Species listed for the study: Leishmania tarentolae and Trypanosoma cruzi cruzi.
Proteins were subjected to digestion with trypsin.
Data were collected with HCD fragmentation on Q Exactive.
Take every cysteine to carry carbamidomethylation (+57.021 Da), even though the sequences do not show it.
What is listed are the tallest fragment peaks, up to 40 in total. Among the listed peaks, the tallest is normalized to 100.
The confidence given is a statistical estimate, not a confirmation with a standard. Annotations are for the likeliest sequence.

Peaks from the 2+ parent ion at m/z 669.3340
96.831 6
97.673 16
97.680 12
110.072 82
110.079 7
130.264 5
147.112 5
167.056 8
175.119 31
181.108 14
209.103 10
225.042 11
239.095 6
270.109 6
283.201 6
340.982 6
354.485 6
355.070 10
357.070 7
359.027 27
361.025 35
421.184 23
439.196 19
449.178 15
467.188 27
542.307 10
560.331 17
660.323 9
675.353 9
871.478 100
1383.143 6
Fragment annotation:
110.072 → immonium H
175.119 → y1
181.108 → AH-CO internal
209.103 → AH internal
439.196 → a4
449.178 → b4-H2O
467.188 → b4
560.331 → y4
660.323 → precursor-H2O^2
675.353 → y5
871.478 → y7
Interpretation: EEAHPVDWAKR (90%)
Mass error: +0.8 ppm
Bond coverage: 4 of 10
Organism: Leishmania tarentolae
Residues the ladder does not order: E1-H4, P5-V6, W8-K10